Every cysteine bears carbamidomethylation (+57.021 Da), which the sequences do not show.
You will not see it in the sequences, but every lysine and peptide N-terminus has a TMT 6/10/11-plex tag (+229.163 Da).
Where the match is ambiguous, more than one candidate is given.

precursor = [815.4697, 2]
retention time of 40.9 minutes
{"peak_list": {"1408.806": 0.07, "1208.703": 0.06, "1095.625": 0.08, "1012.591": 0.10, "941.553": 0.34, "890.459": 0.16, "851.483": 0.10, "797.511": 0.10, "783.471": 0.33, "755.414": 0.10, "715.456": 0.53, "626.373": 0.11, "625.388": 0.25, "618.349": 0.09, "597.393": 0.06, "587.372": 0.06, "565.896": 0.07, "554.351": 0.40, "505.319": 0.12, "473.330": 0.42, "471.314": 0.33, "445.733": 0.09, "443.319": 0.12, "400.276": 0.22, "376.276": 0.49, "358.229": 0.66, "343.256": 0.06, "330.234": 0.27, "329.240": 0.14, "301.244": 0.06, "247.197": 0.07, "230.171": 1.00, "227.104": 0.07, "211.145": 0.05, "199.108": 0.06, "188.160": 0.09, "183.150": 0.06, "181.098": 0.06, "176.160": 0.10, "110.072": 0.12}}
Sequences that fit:
1) QLM(+15.99)APEPLEK (99%)
PTMs: oxidation on M3
Error: +2.2 ppm
Intensity explained: 69%
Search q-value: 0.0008
Protein match: Cytochrome c oxidase assembly protein COX19 (Cox19, Q8K0C8)
Organism: Mus musculus
Neutral mass: 1628.925 Da
Order not fixed by the main ion series: P5-E6, P7-L8
Explained peaks:
m/z 230.171: tag ion
m/z 330.234: a1
m/z 358.229: b1
m/z 376.276: y1
m/z 443.319: a2
m/z 471.314: b2
m/z 505.319: y2
m/z 554.351: b3-CH4SO
m/z 618.349: b3
m/z 625.388: b4-CH4SO
m/z 715.456: y4
m/z 783.471: parent-CH4SO^2
m/z 851.483: b6-CH4SO
m/z 941.553: y6
m/z 1012.591: y7
m/z 1095.625: y8-CH4SO
m/z 1208.703: y9-CH4SO

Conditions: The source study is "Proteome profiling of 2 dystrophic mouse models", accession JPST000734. The sample is from Mus musculus. Sample conditions: strain: C57BL/6 background; material: tibialis anterior muscle; health: mixed: healthy and Duchenne muscular dystrophy models; time: 80 weeks of age; multiplexed genotypes: wild type, mdx, mdx52 (3 mice each); fraction: IEF fraction 61. The protein sample was treated with trypsin for digestion. MS2 spectra: HCD, acquired on Q Exactive.